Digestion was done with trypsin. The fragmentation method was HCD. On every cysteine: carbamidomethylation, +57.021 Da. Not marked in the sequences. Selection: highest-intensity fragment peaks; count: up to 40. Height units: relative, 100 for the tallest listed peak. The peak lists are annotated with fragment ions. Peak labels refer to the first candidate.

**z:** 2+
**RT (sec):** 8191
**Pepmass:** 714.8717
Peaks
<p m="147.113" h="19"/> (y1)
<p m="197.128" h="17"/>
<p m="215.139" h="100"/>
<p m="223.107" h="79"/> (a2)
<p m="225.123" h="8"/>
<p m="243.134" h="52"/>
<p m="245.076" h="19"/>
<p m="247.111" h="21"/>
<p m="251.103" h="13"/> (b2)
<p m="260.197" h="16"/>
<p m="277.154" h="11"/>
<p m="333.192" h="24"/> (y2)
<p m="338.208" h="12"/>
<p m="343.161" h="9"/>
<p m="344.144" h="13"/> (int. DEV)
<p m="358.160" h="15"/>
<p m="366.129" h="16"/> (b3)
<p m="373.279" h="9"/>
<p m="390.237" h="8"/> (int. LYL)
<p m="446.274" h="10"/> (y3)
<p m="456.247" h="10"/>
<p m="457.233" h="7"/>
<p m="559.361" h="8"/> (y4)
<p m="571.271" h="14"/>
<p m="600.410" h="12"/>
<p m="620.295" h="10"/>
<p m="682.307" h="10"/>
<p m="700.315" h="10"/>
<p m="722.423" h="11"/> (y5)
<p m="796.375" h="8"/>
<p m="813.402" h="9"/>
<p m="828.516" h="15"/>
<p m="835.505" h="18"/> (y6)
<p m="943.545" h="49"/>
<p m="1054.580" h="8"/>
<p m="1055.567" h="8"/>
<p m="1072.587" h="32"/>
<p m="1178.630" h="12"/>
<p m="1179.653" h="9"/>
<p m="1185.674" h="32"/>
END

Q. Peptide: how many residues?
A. It contains 11 residues.

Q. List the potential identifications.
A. SYDEVLYLIWK
Confidence: high, 99%
Other candidates: -

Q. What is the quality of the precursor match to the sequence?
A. The calculated value is m/z 714.8741, and the resulting error is -3.4 ppm.

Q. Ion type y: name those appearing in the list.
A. y1, y2, y3, y4, y5 and y6.